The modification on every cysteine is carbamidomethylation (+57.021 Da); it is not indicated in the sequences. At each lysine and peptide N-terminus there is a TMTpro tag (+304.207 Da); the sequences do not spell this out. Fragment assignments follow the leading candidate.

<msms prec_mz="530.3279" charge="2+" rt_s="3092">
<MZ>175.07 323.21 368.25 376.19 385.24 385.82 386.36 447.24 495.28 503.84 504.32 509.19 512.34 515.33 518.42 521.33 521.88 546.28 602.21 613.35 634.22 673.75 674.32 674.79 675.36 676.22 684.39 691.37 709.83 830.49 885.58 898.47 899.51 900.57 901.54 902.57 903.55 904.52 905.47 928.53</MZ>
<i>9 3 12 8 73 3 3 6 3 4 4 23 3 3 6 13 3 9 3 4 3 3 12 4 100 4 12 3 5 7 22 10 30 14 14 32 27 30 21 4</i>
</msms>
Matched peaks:
- 175.07: y1
- 385.24: y3
- 613.35: y5
- 684.39: y6
- 376.19: b1
- 447.24: b2
- 546.28: b3
- 675.36: b4
- 885.58: b6
- 368.25: y3-NH3
- 518.42: a3
- 521.33: prec-H2O^2
- 676.22: b4 iso1
Leading candidate: AAVEPLR
Reliability: secure, 99%
Next best: nothing close
PTMs: only the fixed ones
Monoisotopic mass: 1058.6409 Da
Mass error: +0.3 ppm
Cleavages seen: 5 of 6
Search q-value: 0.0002
Neutral mass: 1058.641 Da

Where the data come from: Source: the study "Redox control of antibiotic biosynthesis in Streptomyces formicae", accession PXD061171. Taxon: Streptomyces formicae. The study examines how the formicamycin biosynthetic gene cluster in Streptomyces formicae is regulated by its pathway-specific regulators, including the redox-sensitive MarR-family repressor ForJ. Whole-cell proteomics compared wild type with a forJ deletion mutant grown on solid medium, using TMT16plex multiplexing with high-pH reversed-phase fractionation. Recorded for this sample: material: whole-cell biomass; medium: SFM agar; time: 5 days growth. The protease used was trypsin. Fragment spectra were generated by CID and measured on Orbitrap Eclipse. The fragment scans are low resolution (about ±0.5 m/z).